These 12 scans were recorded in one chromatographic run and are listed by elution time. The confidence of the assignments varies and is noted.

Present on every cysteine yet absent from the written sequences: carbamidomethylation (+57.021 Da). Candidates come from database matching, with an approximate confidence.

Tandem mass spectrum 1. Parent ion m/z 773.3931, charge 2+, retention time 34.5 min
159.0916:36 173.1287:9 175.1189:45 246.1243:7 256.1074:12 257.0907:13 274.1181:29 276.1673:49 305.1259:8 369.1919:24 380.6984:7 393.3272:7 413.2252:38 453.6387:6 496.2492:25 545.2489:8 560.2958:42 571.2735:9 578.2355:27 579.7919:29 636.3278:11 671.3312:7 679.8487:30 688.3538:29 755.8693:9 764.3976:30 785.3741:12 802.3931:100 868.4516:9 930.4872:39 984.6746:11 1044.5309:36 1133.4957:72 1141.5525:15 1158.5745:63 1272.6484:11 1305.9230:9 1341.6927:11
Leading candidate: WSINNKNQFHTR as its M+1 isotope (prob. 0.99)
Mods: none; Observed mass: 1544.772 Da (M+1 peak)
Annotated peaks:
159.0916 36 immonium W
173.1287 9 n/a
175.1189 45 y1
246.1243 7 a2
256.1074 12 b2-H2O
257.0907 13 n/a
274.1181 29 b2
276.1673 49 y2
305.1259 8 n/a
369.1919 24 b3-H2O
380.6984 7 n/a
393.3272 7 n/a
413.2252 38 y3
453.6387 6 n/a
496.2492 25 n/a
545.2489 8 n/a
560.2958 42 y4
571.2735 9 y9-NH3++
578.2355 27 n/a
579.7919 29 y9++
636.3278 11 y10++
671.3312 7 y5-NH3
679.8487 30 y11++
688.3538 29 y5
755.8693 9 n/a
764.3976 30 n/a
785.3741 12 y6-NH3
802.3931 100 y6
868.4516 9 n/a
930.4872 39 y7
984.6746 11 n/a
1044.5309 36 y8
1133.4957 72 n/a
1141.5525 15 y9-NH3
1158.5745 63 y9
1272.6484 11 n/a
1305.9230 9 n/a
1341.6927 11 n/a

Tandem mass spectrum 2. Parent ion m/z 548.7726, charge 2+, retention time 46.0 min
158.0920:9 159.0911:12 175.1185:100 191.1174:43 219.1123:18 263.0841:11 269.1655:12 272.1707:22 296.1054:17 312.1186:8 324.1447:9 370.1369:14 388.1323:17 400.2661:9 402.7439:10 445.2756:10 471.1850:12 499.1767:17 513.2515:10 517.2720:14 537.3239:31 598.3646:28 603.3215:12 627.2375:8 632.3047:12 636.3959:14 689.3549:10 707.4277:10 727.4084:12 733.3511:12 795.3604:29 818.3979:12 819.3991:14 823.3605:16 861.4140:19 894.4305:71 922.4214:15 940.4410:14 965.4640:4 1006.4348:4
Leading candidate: AFEEAGPVVR with a sodium ion in place of a proton (+21.982 Da) (unlocalised) (prob. 0.90)
Observed mass: 1095.531 Da
Annotated peaks:
158.0920 9 y1-NH3
159.0911 12 n/a
175.1185 100 y1
191.1174 43 a2
219.1123 18 b2
263.0841 11 n/a
269.1655 12 n/a
272.1707 22 n/a
296.1054 17 n/a
312.1186 8 n/a
324.1447 9 n/a
370.1369 14 b3
388.1323 17 n/a
400.2661 9 n/a
402.7439 10 n/a
445.2756 10 n/a
471.1850 12 a4
499.1767 17 b4
513.2515 10 y9++
517.2720 14 n/a
537.3239 31 n/a
598.3646 28 y6
603.3215 12 n/a
627.2375 8 b6
632.3047 12 n/a
636.3959 14 n/a
689.3549 10 n/a
707.4277 10 n/a
727.4084 12 y7
733.3511 12 n/a
795.3604 29 a8
818.3979 12 n/a
819.3991 14 n/a
823.3605 16 b8
861.4140 19 y8-NH3
894.4305 71 a9
922.4214 15 b9
940.4410 14 n/a
965.4640 4 n/a
1006.4348 4 n/a

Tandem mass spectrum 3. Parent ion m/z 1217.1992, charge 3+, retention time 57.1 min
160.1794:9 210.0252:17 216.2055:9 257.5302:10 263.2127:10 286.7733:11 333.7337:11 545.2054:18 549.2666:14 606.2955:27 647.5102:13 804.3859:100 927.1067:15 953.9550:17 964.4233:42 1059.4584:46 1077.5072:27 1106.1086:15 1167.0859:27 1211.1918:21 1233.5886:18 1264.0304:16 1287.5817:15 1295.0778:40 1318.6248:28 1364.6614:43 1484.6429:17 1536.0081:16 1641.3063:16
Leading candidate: GTEQEKEEQPEAGGCTHASEQMGVLCPTGCELK as its M+2 isotope (prob. 0.90)
Mods: only the fixed ones; Source protein: Fibrinogen beta chain (LOC106590856, A0A1S3QC25); Observed mass: 3648.576 Da (M+2 peak)
Annotated peaks:
160.1794 9 n/a
210.0252 17 n/a
216.2055 9 n/a
257.5302 10 n/a
263.2127 10 n/a
286.7733 11 n/a
333.7337 11 n/a
545.2054 18 int PTGCE
549.2666 14 y4
606.2955 27 y5
647.5102 13 n/a
804.3859 100 y7
927.1067 15 n/a
953.9550 17 n/a
964.4233 42 y8
1059.4584 46 b9
1077.5072 27 y9
1106.1086 15 n/a
1167.0859 27 n/a
1211.1918 21 n/a
1233.5886 18 y11
1264.0304 16 n/a
1287.5817 15 n/a
1295.0778 40 y24++
1318.6248 28 n/a
1364.6614 43 y12
1484.6429 17 n/a
1536.0081 16 n/a
1641.3063 16 n/a

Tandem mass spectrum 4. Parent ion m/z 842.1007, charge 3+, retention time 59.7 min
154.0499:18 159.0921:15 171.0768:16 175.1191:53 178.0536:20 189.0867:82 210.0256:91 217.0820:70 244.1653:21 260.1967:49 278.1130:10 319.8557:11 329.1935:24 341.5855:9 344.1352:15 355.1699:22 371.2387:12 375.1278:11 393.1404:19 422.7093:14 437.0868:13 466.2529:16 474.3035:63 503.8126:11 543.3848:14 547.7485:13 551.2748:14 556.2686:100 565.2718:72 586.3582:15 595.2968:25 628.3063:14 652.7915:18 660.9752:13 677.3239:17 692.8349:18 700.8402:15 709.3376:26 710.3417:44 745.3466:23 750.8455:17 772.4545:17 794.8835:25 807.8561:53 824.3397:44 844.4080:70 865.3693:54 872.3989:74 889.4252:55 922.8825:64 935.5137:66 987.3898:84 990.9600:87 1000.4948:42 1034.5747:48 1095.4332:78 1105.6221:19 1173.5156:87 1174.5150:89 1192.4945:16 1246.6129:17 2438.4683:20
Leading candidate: ATRHENYKETSTAVYNDIAVLK as its M+1 isotope (prob. 0.99)
Mods: none; Source protein: trypsin (habp2, A0A1S3N3C0); Observed mass: 2523.280 Da (M+1 peak)
Annotated peaks:
154.0499 18 n/a
159.0921 15 n/a
171.0768 16 n/a
175.1191 53 n/a
178.0536 20 n/a
189.0867 82 n/a
210.0256 91 n/a
217.0820 70 n/a
244.1653 21 n/a
260.1967 49 y2
278.1130 10 n/a
319.8557 11 n/a
329.1935 24 b3
341.5855 9 n/a
344.1352 15 n/a
355.1699 22 b6++
371.2387 12 n/a
375.1278 11 n/a
393.1404 19 int YND
422.7093 14 n/a
437.0868 13 n/a
466.2529 16 b4
474.3035 63 n/a
503.8126 11 n/a
543.3848 14 y5
547.7485 13 n/a
551.2748 14 n/a
556.2686 100 b9-H2O++
565.2718 72 b9++
586.3582 15 n/a
595.2968 25 b5
628.3063 14 n/a
652.7915 18 n/a
660.9752 13 n/a
677.3239 17 n/a
692.8349 18 n/a
700.8402 15 b12-H2O++
709.3376 26 b6
710.3417 44 b6 13C
745.3466 23 b13++
750.8455 17 n/a
772.4545 17 y7
794.8835 25 b14++
807.8561 53 n/a
824.3397 44 n/a
844.4080 70 a7
865.3693 54 n/a
872.3989 74 b7
889.4252 55 n/a
922.8825 64 n/a
935.5137 66 y8
987.3898 84 n/a
990.9600 87 b17++
1000.4948 42 b8
1034.5747 48 y9
1095.4332 78 n/a
1105.6221 19 y10
1173.5156 87 n/a
1174.5150 89 n/a
1192.4945 16 n/a
1246.6129 17 n/a
2438.4683 20 n/a

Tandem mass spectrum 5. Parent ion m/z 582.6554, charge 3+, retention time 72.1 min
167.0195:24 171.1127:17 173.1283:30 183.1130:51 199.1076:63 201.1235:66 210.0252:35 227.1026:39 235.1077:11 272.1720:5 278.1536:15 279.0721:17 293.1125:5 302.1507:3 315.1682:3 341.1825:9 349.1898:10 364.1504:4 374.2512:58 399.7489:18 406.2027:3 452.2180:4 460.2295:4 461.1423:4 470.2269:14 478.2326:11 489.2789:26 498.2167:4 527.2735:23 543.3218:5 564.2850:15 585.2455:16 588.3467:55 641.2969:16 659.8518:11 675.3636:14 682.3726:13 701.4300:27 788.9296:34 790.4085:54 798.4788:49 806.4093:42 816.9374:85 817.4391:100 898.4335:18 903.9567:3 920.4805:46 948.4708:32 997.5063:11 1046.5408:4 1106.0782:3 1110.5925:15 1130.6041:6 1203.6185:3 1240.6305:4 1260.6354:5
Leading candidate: IGSGLVQEAAPLVDKAR and a sodium ion in place of a proton (+21.982 Da), position not fixed by the fragments (prob. 0.90)
Observed mass: 1744.944 Da
Annotated peaks:
167.0195 24 n/a
171.1127 17 b2
173.1283 30 n/a
183.1130 51 n/a
199.1076 63 n/a
201.1235 66 n/a
210.0252 35 n/a
227.1026 39 n/a
235.1077 11 n/a
272.1720 5 n/a
278.1536 15 n/a
279.0721 17 n/a
293.1125 5 n/a
302.1507 3 n/a
315.1682 3 b4
341.1825 9 n/a
349.1898 10 n/a
364.1504 4 n/a
374.2512 58 y3
399.7489 18 y7++
406.2027 3 n/a
452.2180 4 n/a
460.2295 4 n/a
461.1423 4 n/a
470.2269 14 n/a
478.2326 11 n/a
489.2789 26 y4
498.2167 4 n/a
527.2735 23 n/a
543.3218 5 n/a
564.2850 15 n/a
585.2455 16 n/a
588.3467 55 y5
641.2969 16 n/a
659.8518 11 y12++
675.3636 14 n/a
682.3726 13 n/a
701.4300 27 y6
788.9296 34 n/a
790.4085 54 n/a
798.4788 49 y7
806.4093 42 b8
816.9374 85 y16++
817.4391 100 y16++ 13C
898.4335 18 n/a
903.9567 3 n/a
920.4805 46 a10
948.4708 32 b10
997.5063 11 n/a
1046.5408 4 n/a
1106.0782 3 n/a
1110.5925 15 n/a
1130.6041 6 n/a
1203.6185 3 n/a
1240.6305 4 b13-NH3
1260.6354 5 n/a

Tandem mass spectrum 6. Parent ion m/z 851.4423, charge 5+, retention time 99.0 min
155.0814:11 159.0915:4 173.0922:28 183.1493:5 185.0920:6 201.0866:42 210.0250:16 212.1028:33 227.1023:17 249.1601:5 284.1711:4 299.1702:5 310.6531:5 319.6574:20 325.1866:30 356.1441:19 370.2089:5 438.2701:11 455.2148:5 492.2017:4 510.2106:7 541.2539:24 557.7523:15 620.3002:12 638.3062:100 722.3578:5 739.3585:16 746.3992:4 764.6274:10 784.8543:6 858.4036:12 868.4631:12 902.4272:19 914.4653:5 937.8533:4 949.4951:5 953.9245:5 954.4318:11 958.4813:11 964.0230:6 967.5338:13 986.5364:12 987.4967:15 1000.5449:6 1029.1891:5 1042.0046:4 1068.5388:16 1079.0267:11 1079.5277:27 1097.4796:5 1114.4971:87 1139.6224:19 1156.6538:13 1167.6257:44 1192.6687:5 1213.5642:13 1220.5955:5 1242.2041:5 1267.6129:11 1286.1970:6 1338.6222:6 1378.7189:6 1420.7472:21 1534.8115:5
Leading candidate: AEVELCRPLVPNIIIPIRIDEKNPEEVPDYTPPCHK as its M+2 isotope (prob. 0.70); AEVELCRPLVPNIIIPIRIDEKN(+0.98)PEEVPDYTPPCHK as its M+1 isotope (prob. 0.15)
The 1 Da shift has two readings: isotope or deamidation.
Source protein: Alpha-2-macroglobulin (LOC106580921, A0A1S3NRT6); Observed mass: 4252.175 Da (M+2 peak)
Annotated peaks, assuming the first:
155.0814 11 n/a
159.0915 4 n/a
173.0922 28 a2
183.1493 5 n/a
185.0920 6 n/a
201.0866 42 b2
210.0250 16 n/a
212.1028 33 int PN
227.1023 17 int PE
249.1601 5 n/a
284.1711 4 y2
299.1702 5 n/a
310.6531 5 n/a
319.6574 20 y5++
325.1866 30 int PNI
356.1441 19 int PEE
370.2089 5 n/a
438.2701 11 int PNII
455.2148 5 int PEEV
492.2017 4 int PPCH
510.2106 7 n/a
541.2539 24 y4
557.7523 15 y9++
620.3002 12 n/a
638.3062 100 y5
722.3578 5 n/a
739.3585 16 y6
746.3992 4 b13++
764.6274 10 n/a
784.8543 6 y13++
858.4036 12 b7
868.4631 12 n/a
902.4272 19 y7
914.4653 5 n/a
937.8533 4 n/a
949.4951 5 n/a
953.9245 5 n/a
954.4318 11 n/a
958.4813 11 y24+++
964.0230 6 n/a
967.5338 13 n/a
986.5364 12 n/a
987.4967 15 n/a
1000.5449 6 n/a
1029.1891 5 n/a
1042.0046 4 n/a
1068.5388 16 b9
1079.0267 11 n/a
1079.5277 27 n/a
1097.4796 5 y9-NH3
1114.4971 87 y9
1139.6224 19 a10
1156.6538 13 b20++
1167.6257 44 b10
1192.6687 5 n/a
1213.5642 13 y10
1220.5955 5 n/a
1242.2041 5 n/a
1267.6129 11 y21++
1286.1970 6 n/a
1338.6222 6 n/a
1378.7189 6 b12
1420.7472 21 n/a
1534.8115 5 n/a

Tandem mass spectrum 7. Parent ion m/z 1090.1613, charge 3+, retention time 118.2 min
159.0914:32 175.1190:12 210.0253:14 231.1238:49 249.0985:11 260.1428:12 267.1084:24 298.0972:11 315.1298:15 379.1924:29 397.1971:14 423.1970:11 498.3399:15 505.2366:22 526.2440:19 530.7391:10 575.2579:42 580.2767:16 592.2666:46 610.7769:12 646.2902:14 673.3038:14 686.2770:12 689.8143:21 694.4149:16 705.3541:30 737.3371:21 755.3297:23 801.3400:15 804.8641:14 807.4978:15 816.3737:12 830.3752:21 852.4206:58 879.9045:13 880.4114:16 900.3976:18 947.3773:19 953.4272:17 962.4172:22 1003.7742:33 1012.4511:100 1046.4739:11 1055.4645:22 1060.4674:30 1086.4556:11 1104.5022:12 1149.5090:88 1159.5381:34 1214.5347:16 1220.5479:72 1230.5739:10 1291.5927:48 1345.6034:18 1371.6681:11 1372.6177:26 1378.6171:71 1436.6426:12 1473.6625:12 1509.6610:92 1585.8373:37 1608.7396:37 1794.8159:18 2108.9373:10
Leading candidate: MKHECGGFLVADQWVMSAAHCFLSGSEGR as its M+1 isotope (prob. 0.99)
Mods: only the fixed ones; Source protein: trypsin (LOC101448046, M4V2E4); Observed mass: 3267.462 Da (M+1 peak)
Annotated peaks:
159.0914 32 immonium W
175.1190 12 y1
210.0253 14 n/a
231.1238 49 n/a
249.0985 11 int HE-H2O
260.1428 12 b2
267.1084 24 int HE
298.0972 11 int HC
315.1298 15 int ADQ
379.1924 29 b3-H2O
397.1971 14 b3
423.1970 11 n/a
498.3399 15 n/a
505.2366 22 y5
526.2440 19 b4
530.7391 10 b9++
575.2579 42 y10++
580.2767 16 b10++
592.2666 46 y6
610.7769 12 y11++
646.2902 14 y12++
673.3038 14 b12++
686.2770 12 b5
689.8143 21 y13++
694.4149 16 n/a
705.3541 30 y7
737.3371 21 b13++
755.3297 23 y14++
801.3400 15 n/a
804.8641 14 y15++
807.4978 15 n/a
816.3737 12 n/a
830.3752 21 b14++
852.4206 58 y8
879.9045 13 b15++
880.4114 16 b15++ 13C
900.3976 18 n/a
947.3773 19 b8
953.4272 17 y17-NH3++
962.4172 22 n/a
1003.7742 33 n/a
1012.4511 100 y9
1046.4739 11 n/a
1055.4645 22 n/a
1060.4674 30 b9
1086.4556 11 n/a
1104.5022 12 y20++
1149.5090 88 y10
1159.5381 34 b10
1214.5347 16 n/a
1220.5479 72 y11
1230.5739 10 b11
1291.5927 48 y12
1345.6034 18 b12
1371.6681 11 n/a
1372.6177 26 n/a
1378.6171 71 y13
1436.6426 12 n/a
1473.6625 12 b13
1509.6610 92 y14
1585.8373 37 n/a
1608.7396 37 y15
1794.8159 18 y16
2108.9373 10 y19

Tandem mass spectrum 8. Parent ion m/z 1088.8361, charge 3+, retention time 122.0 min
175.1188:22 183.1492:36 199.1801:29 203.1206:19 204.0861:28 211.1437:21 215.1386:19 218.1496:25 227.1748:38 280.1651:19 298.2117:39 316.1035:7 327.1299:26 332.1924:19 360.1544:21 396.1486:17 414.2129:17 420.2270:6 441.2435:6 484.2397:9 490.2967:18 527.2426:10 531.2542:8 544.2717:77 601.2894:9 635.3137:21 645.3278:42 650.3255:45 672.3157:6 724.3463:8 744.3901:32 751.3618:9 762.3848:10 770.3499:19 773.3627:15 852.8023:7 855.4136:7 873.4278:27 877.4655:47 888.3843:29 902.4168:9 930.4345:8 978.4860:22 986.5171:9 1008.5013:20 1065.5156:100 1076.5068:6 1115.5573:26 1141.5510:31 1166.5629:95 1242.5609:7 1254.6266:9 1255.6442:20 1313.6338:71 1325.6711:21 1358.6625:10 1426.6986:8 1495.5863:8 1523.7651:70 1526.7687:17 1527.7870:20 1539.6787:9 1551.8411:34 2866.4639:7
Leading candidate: M(+15.99)VPSIGEGMTDSTECQPLFTGMNICTTLR as its M+2 isotope (prob. 0.75); MVPSIGEGM(+15.99)TDSTECQPLFTGMNICTTLR as its M+2 isotope (prob. 0.10)
The peaks do not settle the modification site.
Source protein: Apolipoprotein B-100 (apoba, A0A1S3SQ44); Observed mass: 3263.486 Da (M+2 peak)
Annotated peaks, assuming the first:
175.1188 22 y1
183.1492 36 n/a
199.1801 29 n/a
203.1206 19 n/a
204.0861 28 n/a
211.1437 21 n/a
215.1386 19 n/a
218.1496 25 n/a
227.1748 38 n/a
280.1651 19 b3-CH4SO
298.2117 39 n/a
316.1035 7 n/a
327.1299 26 n/a
332.1924 19 n/a
360.1544 21 n/a
396.1486 17 n/a
414.2129 17 n/a
420.2270 6 n/a
441.2435 6 n/a
484.2397 9 int PSIGE
490.2967 18 y4
527.2426 10 n/a
531.2542 8 n/a
544.2717 77 b5
601.2894 9 b6
635.3137 21 n/a
645.3278 42 n/a
650.3255 45 y5
672.3157 6 n/a
724.3463 8 n/a
744.3901 32 n/a
751.3618 9 n/a
762.3848 10 y13++
770.3499 19 n/a
773.3627 15 n/a
852.8023 7 n/a
855.4136 7 n/a
873.4278 27 n/a
877.4655 47 y7
888.3843 29 n/a
902.4168 9 n/a
930.4345 8 n/a
978.4860 22 n/a
986.5171 9 n/a
1008.5013 20 y8
1065.5156 100 y9
1076.5068 6 n/a
1115.5573 26 n/a
1141.5510 31 n/a
1166.5629 95 y10
1242.5609 7 n/a
1254.6266 9 n/a
1255.6442 20 n/a
1313.6338 71 y11
1325.6711 21 n/a
1358.6625 10 n/a
1426.6986 8 y12
1495.5863 8 n/a
1523.7651 70 y13
1526.7687 17 n/a
1527.7870 20 n/a
1539.6787 9 n/a
1551.8411 34 n/a
2866.4639 7 n/a

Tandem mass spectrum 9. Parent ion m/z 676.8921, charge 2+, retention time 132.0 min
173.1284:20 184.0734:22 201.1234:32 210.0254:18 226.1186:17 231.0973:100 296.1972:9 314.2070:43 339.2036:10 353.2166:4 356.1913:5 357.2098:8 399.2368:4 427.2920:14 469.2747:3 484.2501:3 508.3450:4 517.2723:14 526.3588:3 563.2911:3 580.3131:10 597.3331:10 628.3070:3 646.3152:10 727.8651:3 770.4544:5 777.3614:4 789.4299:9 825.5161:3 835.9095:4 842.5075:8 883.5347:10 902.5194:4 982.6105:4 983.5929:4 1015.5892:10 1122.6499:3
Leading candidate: SLILVGLAQNLPD (prob. 0.80)
Observed mass: 1351.770 Da
Annotated peaks:
173.1284 20 a2
184.0734 22 n/a
201.1234 32 b2
210.0254 18 n/a
226.1186 17 n/a
231.0973 100 y2
296.1972 9 b3-H2O
314.2070 43 b3
339.2036 10 n/a
353.2166 4 n/a
356.1913 5 int QNL
357.2098 8 n/a
399.2368 4 n/a
427.2920 14 b4
469.2747 3 n/a
484.2501 3 n/a
508.3450 4 b5-H2O
517.2723 14 n/a
526.3588 3 b5
563.2911 3 n/a
580.3131 10 n/a
597.3331 10 n/a
628.3070 3 n/a
646.3152 10 n/a
727.8651 3 n/a
770.4544 5 n/a
777.3614 4 n/a
789.4299 9 n/a
825.5161 3 n/a
835.9095 4 n/a
842.5075 8 n/a
883.5347 10 n/a
902.5194 4 n/a
982.6105 4 n/a
983.5929 4 n/a
1015.5892 10 n/a
1122.6499 3 n/a

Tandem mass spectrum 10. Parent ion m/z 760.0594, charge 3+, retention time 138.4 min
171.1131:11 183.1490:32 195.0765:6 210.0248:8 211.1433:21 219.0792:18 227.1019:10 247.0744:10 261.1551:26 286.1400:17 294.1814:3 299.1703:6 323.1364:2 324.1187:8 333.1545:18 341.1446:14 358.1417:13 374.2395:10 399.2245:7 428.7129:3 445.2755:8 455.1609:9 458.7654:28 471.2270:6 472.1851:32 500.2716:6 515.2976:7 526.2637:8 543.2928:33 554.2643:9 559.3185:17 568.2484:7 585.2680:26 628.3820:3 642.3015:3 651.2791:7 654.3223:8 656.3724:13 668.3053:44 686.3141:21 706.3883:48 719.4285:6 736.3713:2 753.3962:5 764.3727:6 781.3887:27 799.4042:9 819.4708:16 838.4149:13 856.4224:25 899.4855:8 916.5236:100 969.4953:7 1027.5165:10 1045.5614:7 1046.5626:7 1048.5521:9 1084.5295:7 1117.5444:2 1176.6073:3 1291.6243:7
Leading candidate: NPEMITIGIDM(+15.99)EPIFNAINK as its M+2 isotope (prob. 0.90)
Mods: oxidation on M11; Source protein: Apolipoprotein B-100 (LOC106571178, A0A1S3M854); Observed mass: 2277.156 Da (M+2 peak)
Annotated peaks:
171.1131 11 int IG
183.1490 32 int PI-CO
195.0765 6 b2-NH3
210.0248 8 n/a
211.1433 21 int PI
219.0792 18 n/a
227.1019 10 int PE
247.0744 10 n/a
261.1551 26 y2
286.1400 17 int GID
294.1814 3 n/a
299.1703 6 int NAI
323.1364 2 b3-H2O
324.1187 8 b3-NH3
333.1545 18 int FNA
341.1446 14 b3
358.1417 13 int PEM
374.2395 10 y3
399.2245 7 int IGID
428.7129 3 n/a
445.2755 8 y4
455.1609 9 b4-NH3
458.7654 28 y8++
471.2270 6 int PEMI
472.1851 32 b4
500.2716 6 n/a
515.2976 7 n/a
526.2637 8 n/a
543.2928 33 int PIFNA
554.2643 9 n/a
559.3185 17 y5
568.2484 7 n/a
585.2680 26 b5
628.3820 3 n/a
642.3015 3 n/a
651.2791 7 n/a
654.3223 8 y11++
656.3724 13 int PIFNAI
668.3053 44 b6-H2O
686.3141 21 b6
706.3883 48 y6
719.4285 6 n/a
736.3713 2 n/a
753.3962 5 n/a
764.3727 6 n/a
781.3887 27 b7-H2O
799.4042 9 b7
819.4708 16 y7
838.4149 13 b8-H2O
856.4224 25 b8
899.4855 8 n/a
916.5236 100 y8
969.4953 7 n/a
1027.5165 10 n/a
1045.5614 7 y9
1046.5626 7 y9 13C
1048.5521 9 n/a
1084.5295 7 b10
1117.5444 2 n/a
1176.6073 3 n/a
1291.6243 7 n/a

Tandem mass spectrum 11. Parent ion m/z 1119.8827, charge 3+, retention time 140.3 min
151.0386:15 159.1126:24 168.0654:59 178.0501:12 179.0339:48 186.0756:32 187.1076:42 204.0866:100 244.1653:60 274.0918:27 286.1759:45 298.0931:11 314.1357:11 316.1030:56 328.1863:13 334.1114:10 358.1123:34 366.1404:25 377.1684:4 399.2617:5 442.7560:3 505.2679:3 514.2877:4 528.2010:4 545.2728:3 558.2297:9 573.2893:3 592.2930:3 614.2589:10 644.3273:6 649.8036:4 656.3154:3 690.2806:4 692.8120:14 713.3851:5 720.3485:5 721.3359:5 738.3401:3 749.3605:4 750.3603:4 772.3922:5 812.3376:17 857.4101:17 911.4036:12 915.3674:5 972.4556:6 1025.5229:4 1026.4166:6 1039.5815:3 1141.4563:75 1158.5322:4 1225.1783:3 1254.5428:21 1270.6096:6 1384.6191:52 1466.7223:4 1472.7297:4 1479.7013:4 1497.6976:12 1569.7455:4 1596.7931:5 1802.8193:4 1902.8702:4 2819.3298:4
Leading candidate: SVVLDQANNFQAMTQLVIPEWDHFVDDPK as its M+1 isotope (prob. 0.98)
Mods: none; Source protein: Complement C3 (LOC106605128, A0ABM3ETF7); Observed mass: 3356.626 Da (M+1 peak)
Annotated peaks:
151.0386 15 n/a
159.1126 24 a2
168.0654 59 n/a
178.0501 12 n/a
179.0339 48 n/a
186.0756 32 n/a
187.1076 42 b2
204.0866 100 n/a
244.1653 60 y2
274.0918 27 n/a
286.1759 45 b3
298.0931 11 n/a
314.1357 11 n/a
316.1030 56 n/a
328.1863 13 int VLD
334.1114 10 n/a
358.1123 34 n/a
366.1404 25 n/a
377.1684 4 n/a
399.2617 5 b4
442.7560 3 n/a
505.2679 3 n/a
514.2877 4 b5
528.2010 4 n/a
545.2728 3 n/a
558.2297 9 n/a
573.2893 3 y5
592.2930 3 n/a
614.2589 10 n/a
644.3273 6 n/a
649.8036 4 n/a
656.3154 3 n/a
690.2806 4 n/a
692.8120 14 y11++
713.3851 5 b7
720.3485 5 y6
721.3359 5 n/a
738.3401 3 n/a
749.3605 4 y12++
750.3603 4 n/a
772.3922 5 n/a
812.3376 17 int PEWDHF
857.4101 17 y7
911.4036 12 n/a
915.3674 5 n/a
972.4556 6 y8
1025.5229 4 n/a
1026.4166 6 n/a
1039.5815 3 n/a
1141.4563 75 n/a
1158.5322 4 y9
1225.1783 3 n/a
1254.5428 21 n/a
1270.6096 6 b12-NH3
1384.6191 52 y11
1466.7223 4 n/a
1472.7297 4 n/a
1479.7013 4 y25++
1497.6976 12 y12
1569.7455 4 n/a
1596.7931 5 y13
1802.8193 4 n/a
1902.8702 4 n/a
2819.3298 4 n/a

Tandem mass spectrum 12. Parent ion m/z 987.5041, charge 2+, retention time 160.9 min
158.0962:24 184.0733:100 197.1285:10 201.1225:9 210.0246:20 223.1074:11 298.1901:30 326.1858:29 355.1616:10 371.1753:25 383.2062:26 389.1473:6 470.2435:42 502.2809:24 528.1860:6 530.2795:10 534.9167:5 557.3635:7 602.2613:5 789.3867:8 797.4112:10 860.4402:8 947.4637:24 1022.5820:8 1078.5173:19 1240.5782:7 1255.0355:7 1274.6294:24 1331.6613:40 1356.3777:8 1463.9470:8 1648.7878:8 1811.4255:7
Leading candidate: (+26.02)-WLGFLGPVMSAEEGDVIK (prob. 0.90)
Mods: an acetaldehyde adduct on the N-terminus; Mass error: -1.6 ppm; Source protein: ferroxidase (cp, A0A1S3KL83); Observed mass: 1972.994 Da
Annotated peaks:
158.0962 24 n/a
184.0733 100 n/a
197.1285 10 n/a
201.1225 9 n/a
210.0246 20 n/a
223.1074 11 n/a
298.1901 30 a2
326.1858 29 b2
355.1616 10 n/a
371.1753 25 n/a
383.2062 26 b3
389.1473 6 n/a
470.2435 42 n/a
502.2809 24 a4
528.1860 6 n/a
530.2795 10 b4
534.9167 5 n/a
557.3635 7 n/a
602.2613 5 n/a
789.3867 8 y7
797.4112 10 n/a
860.4402 8 y8
947.4637 24 y9
1022.5820 8 n/a
1078.5173 19 y10
1240.5782 7 n/a
1255.0355 7 n/a
1274.6294 24 y12
1331.6613 40 y13
1356.3777 8 n/a
1463.9470 8 n/a
1648.7878 8 n/a
1811.4255 7 n/a

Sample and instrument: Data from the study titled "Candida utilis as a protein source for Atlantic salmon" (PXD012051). Organism(s): Salmo salar. Atlantic salmon were fed a fishmeal control diet or diets with soybean meal and/or Candida utilis yeast to study distal intestine responses and plasma proteome changes. Plasma from four fish per diet (fishmeal, soybean meal, soybean meal plus 200 g/kg C. utilis, fishmeal plus 200 g/kg C. utilis) was sampled after 30 days of feeding and analysed by label-free proteomics. Recorded for this sample: material: blood plasma. The proteins had been digested by trypsin. MS instrument: Q Exactive.